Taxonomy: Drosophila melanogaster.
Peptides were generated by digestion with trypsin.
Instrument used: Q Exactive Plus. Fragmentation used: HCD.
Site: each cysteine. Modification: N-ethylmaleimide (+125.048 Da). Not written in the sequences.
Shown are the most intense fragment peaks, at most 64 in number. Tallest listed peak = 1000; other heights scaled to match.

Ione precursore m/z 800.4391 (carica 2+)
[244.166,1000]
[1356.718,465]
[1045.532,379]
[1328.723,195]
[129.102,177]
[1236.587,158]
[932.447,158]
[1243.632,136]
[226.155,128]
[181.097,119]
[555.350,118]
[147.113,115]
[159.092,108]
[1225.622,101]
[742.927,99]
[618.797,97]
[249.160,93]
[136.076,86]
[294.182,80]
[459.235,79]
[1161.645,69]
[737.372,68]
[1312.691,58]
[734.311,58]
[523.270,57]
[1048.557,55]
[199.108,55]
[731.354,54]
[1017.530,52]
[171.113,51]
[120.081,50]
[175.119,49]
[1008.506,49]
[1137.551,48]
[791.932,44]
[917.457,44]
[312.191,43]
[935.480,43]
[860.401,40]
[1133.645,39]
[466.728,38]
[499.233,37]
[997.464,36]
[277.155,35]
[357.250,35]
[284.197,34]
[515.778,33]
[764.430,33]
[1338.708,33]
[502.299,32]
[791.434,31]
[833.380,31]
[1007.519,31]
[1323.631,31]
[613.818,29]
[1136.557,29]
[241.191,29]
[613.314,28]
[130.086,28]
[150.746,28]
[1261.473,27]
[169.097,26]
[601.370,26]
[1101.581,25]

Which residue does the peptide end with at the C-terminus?
Residue: lysine (K).

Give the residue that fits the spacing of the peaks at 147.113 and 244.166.
Taking the difference yields 97.053, in agreement with proline (P), residue mass 97.053.

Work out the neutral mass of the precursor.
The calculation (m/z − 1.00728) × 2 returns 1598.864 Da.

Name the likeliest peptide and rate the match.
DFERADVVLPTIPK [almost certain]

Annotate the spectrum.
120.08: immonium F
129.10: y1-H2O
130.09: y1-NH3
147.11: y1
171.11: int PT-CO
181.10: int PT-H2O
199.11: int PT
226.16: y2-H2O
244.17: y2
294.18: int LPT-H2O
312.19: int LPT
357.25: y3
466.73: b8++
523.27: b9++
555.35: y5
613.31: b11-H2O++
613.82: b11-H2O++ iso1
734.31: b6
742.93: y13++
791.43: precursor-H2O++
791.93: precursor-NH3++
833.38: b7
932.45: b8
1045.53: b9
1225.62: b11-H2O
1243.63: b11
1328.72: a12
1338.71: b12-H2O
1356.72: b12

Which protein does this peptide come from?
Coatomer subunit beta' (beta'COP, O62621), residues 604 to 617.